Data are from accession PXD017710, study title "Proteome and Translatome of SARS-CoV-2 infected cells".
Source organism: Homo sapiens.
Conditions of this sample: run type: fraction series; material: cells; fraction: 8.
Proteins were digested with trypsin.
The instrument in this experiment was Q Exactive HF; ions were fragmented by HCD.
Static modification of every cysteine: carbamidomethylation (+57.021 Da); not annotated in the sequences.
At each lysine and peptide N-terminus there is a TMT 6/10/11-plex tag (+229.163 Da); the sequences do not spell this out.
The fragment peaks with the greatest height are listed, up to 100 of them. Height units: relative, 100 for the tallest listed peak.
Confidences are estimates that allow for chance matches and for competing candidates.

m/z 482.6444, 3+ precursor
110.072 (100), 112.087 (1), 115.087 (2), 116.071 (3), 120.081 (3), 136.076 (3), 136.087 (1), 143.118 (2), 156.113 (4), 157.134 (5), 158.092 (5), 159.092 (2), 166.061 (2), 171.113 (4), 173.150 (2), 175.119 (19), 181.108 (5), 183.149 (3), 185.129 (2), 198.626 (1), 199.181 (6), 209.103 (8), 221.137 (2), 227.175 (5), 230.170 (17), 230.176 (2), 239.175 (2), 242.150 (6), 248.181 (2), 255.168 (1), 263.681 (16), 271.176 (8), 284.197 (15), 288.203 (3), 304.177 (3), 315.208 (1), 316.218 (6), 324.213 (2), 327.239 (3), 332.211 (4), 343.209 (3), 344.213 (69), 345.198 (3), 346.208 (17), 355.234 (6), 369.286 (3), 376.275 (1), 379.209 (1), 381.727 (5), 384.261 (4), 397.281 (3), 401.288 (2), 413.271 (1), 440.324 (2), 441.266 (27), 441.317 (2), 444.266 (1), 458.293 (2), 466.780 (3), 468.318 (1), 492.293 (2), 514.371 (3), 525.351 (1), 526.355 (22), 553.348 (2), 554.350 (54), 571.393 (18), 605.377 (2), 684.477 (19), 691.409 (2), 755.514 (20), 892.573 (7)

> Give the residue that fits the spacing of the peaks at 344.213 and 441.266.
That is a gap of 97.053, so it matches proline (P) (residue mass 97.053).

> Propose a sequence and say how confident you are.
NPIHAIGLLIR
Chance of being right: 0.99
Competing matches: none close

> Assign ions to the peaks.
y1 175.12
y2 288.20
y3 401.29
y4 514.37
y5 571.39
y6 684.48
y7 755.51
y8 892.57
b1 344.21
b2 441.27
b3 554.35
b4 691.41
b4(2+) 346.21
b5(2+) 381.73
b7(2+) 466.78
y1-NH3 158.09
y2-NH3 271.18
y3-NH3 384.26
a1 316.22
a2 413.27
a3 526.36
internal IG-CO 143.12
internal AI-CO 157.13
internal IG 171.11
internal HA-CO 181.11
internal AI 185.13
internal LL-CO 199.18
internal HA 209.10
internal LL 227.18
internal AIG 242.15
internal IGL 284.20
internal AIGL 355.23
internal HAIG 379.21
internal IGLL 397.28
immonium H 110.07
immonium R-NH3 112.09
cleaved tag 230.17

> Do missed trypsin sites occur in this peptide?
Zero.

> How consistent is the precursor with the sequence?
Against the calculated m/z of 482.6433, the error is +2.3 ppm.

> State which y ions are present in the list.
y1, y2, y3, y4, y5, y6, y7 and y8.